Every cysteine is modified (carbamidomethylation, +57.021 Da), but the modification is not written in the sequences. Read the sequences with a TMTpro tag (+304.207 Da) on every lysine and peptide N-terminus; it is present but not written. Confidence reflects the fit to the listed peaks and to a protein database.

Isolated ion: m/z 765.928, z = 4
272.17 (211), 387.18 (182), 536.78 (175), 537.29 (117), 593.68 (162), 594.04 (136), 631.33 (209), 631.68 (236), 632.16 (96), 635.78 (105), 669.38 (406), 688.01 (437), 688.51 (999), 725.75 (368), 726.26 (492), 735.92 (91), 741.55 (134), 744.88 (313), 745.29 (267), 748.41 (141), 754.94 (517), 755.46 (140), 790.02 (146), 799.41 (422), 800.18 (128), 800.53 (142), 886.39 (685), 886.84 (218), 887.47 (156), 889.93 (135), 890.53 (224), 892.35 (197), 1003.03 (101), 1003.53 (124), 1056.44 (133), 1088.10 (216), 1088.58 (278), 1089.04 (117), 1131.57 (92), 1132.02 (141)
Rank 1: AALVHEVVVEQVAELLGLSPESVDPR
Conf.: high
Close rivals: none
Molecular formula: C130[13C]7H227N33[15N]2O43
Share of listed intensity explained: 24%
Protein: Zinicin-like metallopeptidase (KY5_3196, A0A291Q9V3)
Taxon: Streptomyces formicae
Observed mass: 3059.683 Da
Order not shown by the fragments: A1-V12, A13-L16, G17-L18, P20-V23, P25-R26
Peaks accounted for: 272.17 is y2 | 387.18 is y3 | 790.02 is b12^2+ | 799.41 is y7 | 886.39 is y8 | 1003.53 is b16^2+ | 1056.44 is y10 | 1088.58 is b18^2+ | 1132.02 is b19^2+

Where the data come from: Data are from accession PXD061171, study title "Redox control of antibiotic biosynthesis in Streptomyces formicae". Species sampled: Streptomyces formicae. Sample details: material: whole-cell biomass; medium: SFM agar; time: 5 days growth. The protease here was trypsin. Spectra from Orbitrap Eclipse, fragmentation method CID. Fragment masses are of low resolution, good to about 0.5 m/z.